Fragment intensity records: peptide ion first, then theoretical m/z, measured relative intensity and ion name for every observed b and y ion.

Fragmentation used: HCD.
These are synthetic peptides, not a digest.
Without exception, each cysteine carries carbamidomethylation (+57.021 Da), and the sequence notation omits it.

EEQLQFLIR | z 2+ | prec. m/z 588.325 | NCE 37
175.12 = 0.610 (y1)
259.09 = 0.100 (b2)
288.20 = 0.350 (y2)
387.15 = 0.130 (b3)
401.29 = 0.400 (y3)
548.36 = 0.890 (y4)
676.41 = 1.000 (y5)
789.50 = 0.640 (y6)
917.56 = 0.340 (y7)
1046.60 = 0.010 (y8)

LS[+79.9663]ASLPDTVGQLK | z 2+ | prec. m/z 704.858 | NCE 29
147.11 = 0.020 (y1)
260.20 = 0.020 (y2)
281.09 = 0.030 (b2)
429.24 = 0.070 (y8++)
439.16 = 0.030 (b4)
445.28 = 0.070 (y4)
485.78 = 0.020 (y9++)
544.35 = 0.020 (y5)
645.39 = 0.050 (y6)
760.42 = 0.030 (y7)
857.47 = 1.000 (y8)
970.56 = 0.080 (y9)
1057.59 = 0.090 (y10)
1128.63 = 0.040 (y11)

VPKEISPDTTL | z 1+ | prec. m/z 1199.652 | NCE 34
197.13 = 0.240 (b2)
233.15 = 0.050 (y2)
325.22 = 0.310 (b3)
334.20 = 0.040 (y3)
454.27 = 1.000 (b4)
546.28 = 0.410 (y5)
567.35 = 0.420 (b5)
633.31 = 0.230 (y6)
654.38 = 0.700 (b6)
746.39 = 0.020 (y7)
751.43 = 0.030 (b7)
866.46 = 0.120 (b8)
967.51 = 0.070 (b9)
1003.53 = 0.080 (y9)
1068.56 = 0.080 (b10)
1100.58 = 0.170 (y10)

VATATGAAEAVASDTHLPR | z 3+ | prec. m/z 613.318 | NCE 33
171.11 = 0.430 (b2)
175.12 = 0.040 (y1)
261.66 = 0.030 (y4++)
272.17 = 0.440 (y2)
312.18 = 0.040 (y5++)
343.20 = 0.040 (b4)
369.70 = 0.020 (y6++)
385.26 = 0.150 (y3)
413.21 = 0.080 (y7++)
448.73 = 0.090 (y8++)
498.27 = 0.100 (y9++)
522.31 = 0.110 (y4)
533.79 = 0.130 (y10++)
598.31 = 0.090 (y11++)
623.36 = 0.260 (y5)
633.83 = 0.150 (y12++)
669.34 = 0.090 (y13++)
697.85 = 0.190 (y14++)
738.39 = 0.150 (y6)
748.38 = 0.230 (y15++)
772.38 = 0.020 (b9)
783.89 = 0.060 (b17++)
825.42 = 0.620 (y7)
834.42 = 0.080 (y17++)
869.94 = 0.030 (y18++)
896.46 = 1.000 (y8)
995.53 = 0.430 (y9)
1066.56 = 0.360 (y10)
1195.61 = 0.190 (y11)
1266.64 = 0.130 (y12)
1337.68 = 0.020 (y13)
1394.70 = 0.040 (y14)

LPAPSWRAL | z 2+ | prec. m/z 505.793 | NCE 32
132.10 = 0.050 (y1)
211.14 = 0.410 (b2)
282.18 = 0.080 (b3)
365.21 = 0.550 (y6++)
400.72 = 0.030 (y7++)
449.25 = 0.170 (y8++)
545.32 = 0.060 (y4)
632.35 = 0.160 (y5)
729.40 = 1.000 (y6)
800.44 = 0.420 (y7)
897.49 = 0.180 (y8)

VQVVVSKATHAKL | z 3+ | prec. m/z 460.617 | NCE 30
132.10 = 0.130 (y1)
228.13 = 1.000 (b2)
260.20 = 0.280 (y2)
320.69 = 0.040 (y6++)
327.20 = 0.210 (b3)
331.23 = 0.100 (y3)
384.74 = 0.050 (y7++)
426.27 = 0.040 (b4)
428.26 = 0.240 (y8++)
468.29 = 0.090 (y4)
477.79 = 0.520 (y9++)
527.32 = 0.480 (y10++)
569.34 = 0.100 (y5)
576.86 = 0.870 (y11++)
640.38 = 0.180 (y6)
640.89 = 0.240 (y12++)
768.47 = 0.090 (y7)
855.50 = 0.410 (y8)
954.57 = 0.300 (y9)
1053.64 = 0.060 (y10)